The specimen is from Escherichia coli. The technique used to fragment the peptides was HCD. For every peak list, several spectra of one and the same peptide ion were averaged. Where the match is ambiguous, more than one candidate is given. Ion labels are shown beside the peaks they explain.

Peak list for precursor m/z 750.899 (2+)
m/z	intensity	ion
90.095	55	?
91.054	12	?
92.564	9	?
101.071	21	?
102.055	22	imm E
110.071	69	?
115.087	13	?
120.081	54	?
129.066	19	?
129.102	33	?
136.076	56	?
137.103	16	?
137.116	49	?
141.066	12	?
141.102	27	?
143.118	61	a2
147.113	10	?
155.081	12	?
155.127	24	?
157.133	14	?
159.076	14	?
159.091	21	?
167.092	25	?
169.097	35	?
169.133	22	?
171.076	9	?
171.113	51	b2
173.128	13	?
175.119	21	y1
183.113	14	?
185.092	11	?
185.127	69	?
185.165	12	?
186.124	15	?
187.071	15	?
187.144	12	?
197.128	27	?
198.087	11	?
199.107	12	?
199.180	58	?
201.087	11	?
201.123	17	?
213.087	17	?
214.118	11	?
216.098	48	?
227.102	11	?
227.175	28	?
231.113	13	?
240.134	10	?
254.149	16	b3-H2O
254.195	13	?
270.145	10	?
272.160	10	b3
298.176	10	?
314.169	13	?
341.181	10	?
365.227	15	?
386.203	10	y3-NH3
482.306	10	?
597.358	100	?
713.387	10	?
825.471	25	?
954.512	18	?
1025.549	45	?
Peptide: AVTN(+0.98)VAELN(+0.98)ALVER
Certainty: 0.50
Competing matches: AVTNVAELN(+0.98)ALVER(+0.98), 0.05
Localization is not certain.